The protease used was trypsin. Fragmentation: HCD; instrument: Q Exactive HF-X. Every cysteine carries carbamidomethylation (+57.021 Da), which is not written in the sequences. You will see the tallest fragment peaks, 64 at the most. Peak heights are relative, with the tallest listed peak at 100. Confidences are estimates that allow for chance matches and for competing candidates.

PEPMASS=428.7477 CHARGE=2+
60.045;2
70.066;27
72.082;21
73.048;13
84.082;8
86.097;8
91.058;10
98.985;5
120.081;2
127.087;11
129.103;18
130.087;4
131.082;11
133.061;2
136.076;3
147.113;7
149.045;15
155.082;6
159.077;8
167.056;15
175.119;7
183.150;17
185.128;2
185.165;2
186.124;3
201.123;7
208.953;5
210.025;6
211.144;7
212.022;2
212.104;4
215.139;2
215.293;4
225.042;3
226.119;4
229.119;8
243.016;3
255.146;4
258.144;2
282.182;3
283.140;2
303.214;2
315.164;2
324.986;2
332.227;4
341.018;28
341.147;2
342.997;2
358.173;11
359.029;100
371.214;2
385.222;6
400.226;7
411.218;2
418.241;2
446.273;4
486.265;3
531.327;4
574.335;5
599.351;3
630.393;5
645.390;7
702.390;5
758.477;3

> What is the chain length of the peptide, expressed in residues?
The peptide is 8 residues long.

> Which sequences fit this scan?
* SAVLKPQN (almost certain)

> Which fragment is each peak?
a1: 60.05
immonium P: 70.07
immonium V: 72.08
immonium K-NH3: 84.08
immonium L/I: 86.10
a2: 131.08
y1: 133.06
b2: 159.08
b3: 258.14
y3-NH3: 341.15
y3: 358.17
y4: 486.27
y5: 599.35
Probable co-eluting peptide: PLALEGKK [z=2] - y1 147.11, b2 211.14, b3 282.18, y3 332.23, y6 645.39, y7 758.48